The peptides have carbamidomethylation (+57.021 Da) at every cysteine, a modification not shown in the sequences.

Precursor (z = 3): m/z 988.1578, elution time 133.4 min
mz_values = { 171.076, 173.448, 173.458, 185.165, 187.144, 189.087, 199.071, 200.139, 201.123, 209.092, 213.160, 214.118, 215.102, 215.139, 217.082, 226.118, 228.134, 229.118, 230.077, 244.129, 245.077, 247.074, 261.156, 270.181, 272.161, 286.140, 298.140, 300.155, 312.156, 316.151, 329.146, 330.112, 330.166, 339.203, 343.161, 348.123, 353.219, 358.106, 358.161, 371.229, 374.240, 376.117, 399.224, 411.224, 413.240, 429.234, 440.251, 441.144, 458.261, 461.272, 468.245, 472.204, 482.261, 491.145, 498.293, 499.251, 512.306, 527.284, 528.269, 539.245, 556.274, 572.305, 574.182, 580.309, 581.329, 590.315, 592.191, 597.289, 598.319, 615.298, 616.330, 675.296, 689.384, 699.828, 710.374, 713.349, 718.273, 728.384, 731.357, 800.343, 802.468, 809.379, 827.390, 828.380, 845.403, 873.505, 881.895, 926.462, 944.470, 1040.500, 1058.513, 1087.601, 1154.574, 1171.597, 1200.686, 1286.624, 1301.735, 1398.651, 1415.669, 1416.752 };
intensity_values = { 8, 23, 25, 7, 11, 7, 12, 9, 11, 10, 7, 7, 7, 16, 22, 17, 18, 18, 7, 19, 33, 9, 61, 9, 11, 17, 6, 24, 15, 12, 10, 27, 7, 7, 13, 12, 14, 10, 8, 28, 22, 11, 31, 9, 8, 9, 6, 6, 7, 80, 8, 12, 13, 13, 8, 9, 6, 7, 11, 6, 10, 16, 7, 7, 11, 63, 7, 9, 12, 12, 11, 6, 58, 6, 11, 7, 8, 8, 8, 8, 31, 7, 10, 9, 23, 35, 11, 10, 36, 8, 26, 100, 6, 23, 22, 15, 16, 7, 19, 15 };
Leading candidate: VGLTSSAN(deam)NVNLDEMDTLVDALVESLNK (80%); or VGLTSSANN(deam)VNLDEMDTLVDALVESLNK (15%)
Protein match: Metallo-beta-lactamase domain protein (HMPREF0397_1186, D5RDA1)
Location: 378-405
Peaks accounted for (best match):
ion	m/z
y10	1087.601
y4	461.272
y5	590.315
y2	261.156
y6	689.384
b10	944.470
y8	873.505
int DE	245.077
y7	802.468
int LVDA	399.224
b4	371.229
int MDT-18	330.112
b11	1058.513
int DAL	300.155
b12	1171.597
b9	845.403
y3	374.240
y11	1200.686
int DT	217.082
y2-17	244.129
b14	1415.669
int NL	228.134
int LD	229.118
int VDA	286.140
y12	1301.735
int LT	215.139
y5-18	572.305
y13	1416.752
b13	1286.624
int DTL-18	312.156
b4-18	353.219
int DEMD	491.145
int NLD	343.161
int NLDE	472.204
b7-18	598.319
int MDT	348.123
int DT-18	199.071
int VES	316.151
int SL	201.123
int LT-28	187.144
b7	616.330
int GLT	272.161
int DEM	376.117
b9-18	827.390
b10-18	926.462
int N(deam)NV	329.146
int DEM-18	358.106
b9-17	828.380
int MD	247.074
b3	270.181
int DTLV	429.234
int NL-28	200.139
b11-18	1040.500
int ALVE	413.240
b8	731.357
int TS-18	171.076
int LDE	358.161
b6-18	527.284
int LV-28	185.165
int LV	213.160
b5	458.261
int N(deam)N	230.077
int TS	189.087
b14-17	1398.651
int NV	214.118
b8-18	713.349
int VD	215.102
int DTL	330.166
int VES-18	298.140
b5-18	440.251
b12-17	1154.574

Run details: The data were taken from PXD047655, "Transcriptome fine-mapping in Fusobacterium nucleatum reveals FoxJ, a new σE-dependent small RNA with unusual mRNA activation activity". The sample is from Fusobacterium nucleatum subsp. nucleatum ATCC 23726. Sample details: strain: ATCC 23726; material: cells; genome: NZ_CP028109.1. The proteins had been digested by trypsin. Acquisition: HCD on Orbitrap Fusion.